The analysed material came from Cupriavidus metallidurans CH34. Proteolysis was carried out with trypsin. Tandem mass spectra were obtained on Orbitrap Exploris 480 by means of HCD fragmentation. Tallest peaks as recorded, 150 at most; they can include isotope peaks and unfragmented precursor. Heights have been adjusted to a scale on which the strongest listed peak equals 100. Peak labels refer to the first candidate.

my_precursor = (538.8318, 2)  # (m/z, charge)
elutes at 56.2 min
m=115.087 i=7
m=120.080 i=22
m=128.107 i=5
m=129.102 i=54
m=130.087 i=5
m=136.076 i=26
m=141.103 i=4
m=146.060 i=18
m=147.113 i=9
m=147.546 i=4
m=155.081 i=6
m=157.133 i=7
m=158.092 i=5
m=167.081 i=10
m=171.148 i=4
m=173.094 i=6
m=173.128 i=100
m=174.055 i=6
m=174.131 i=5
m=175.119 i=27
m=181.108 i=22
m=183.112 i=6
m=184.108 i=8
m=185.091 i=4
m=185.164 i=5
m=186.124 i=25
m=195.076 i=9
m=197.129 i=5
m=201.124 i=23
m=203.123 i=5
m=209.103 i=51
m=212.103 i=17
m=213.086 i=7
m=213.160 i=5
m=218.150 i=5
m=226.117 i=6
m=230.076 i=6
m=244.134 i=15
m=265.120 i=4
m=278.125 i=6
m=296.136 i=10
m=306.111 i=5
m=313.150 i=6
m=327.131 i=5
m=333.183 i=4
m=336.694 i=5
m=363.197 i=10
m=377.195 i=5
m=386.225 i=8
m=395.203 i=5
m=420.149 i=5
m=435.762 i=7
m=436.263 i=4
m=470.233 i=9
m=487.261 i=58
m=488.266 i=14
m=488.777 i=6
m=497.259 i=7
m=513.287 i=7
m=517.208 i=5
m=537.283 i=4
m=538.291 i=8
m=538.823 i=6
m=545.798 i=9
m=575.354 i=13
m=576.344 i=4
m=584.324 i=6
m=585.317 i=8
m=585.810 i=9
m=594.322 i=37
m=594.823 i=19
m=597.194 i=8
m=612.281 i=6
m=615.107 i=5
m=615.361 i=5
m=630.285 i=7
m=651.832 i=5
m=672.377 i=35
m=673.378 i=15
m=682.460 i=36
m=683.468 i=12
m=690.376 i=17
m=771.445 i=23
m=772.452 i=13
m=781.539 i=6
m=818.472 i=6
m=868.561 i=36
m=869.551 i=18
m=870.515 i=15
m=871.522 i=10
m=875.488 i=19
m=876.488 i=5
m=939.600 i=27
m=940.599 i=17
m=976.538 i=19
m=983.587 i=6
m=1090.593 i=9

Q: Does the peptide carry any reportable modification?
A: The answer is no.

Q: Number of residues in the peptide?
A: Its length is 10 residues.

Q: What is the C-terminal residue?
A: R, that is, arginine.

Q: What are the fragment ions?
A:
| m/z | ion |
|---|---|
| 158.092 | y1-NH3 |
| 175.119 | y1 |
| 181.108 | a2 |
| 209.103 | b2 |
| 278.125 | b3-H2O |
| 296.136 | b3 |
| 377.195 | b4-H2O |
| 395.203 | b4 |
| 682.460 | y6 |
| 683.468 | y6 isotope |
| 868.561 | y8 |
| 939.600 | y9 |
| 940.599 | y9 isotope |

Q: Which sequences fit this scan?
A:
1) HASVPVLVVR - 0.99
Probable second peptide in the scan: TVIDPNTGKDLVSTR, charge 3, m/z 539.29; its peaks: b2 201.124, y3 363.197, y5 575.354, y6 690.376, y7 818.472, y9 976.538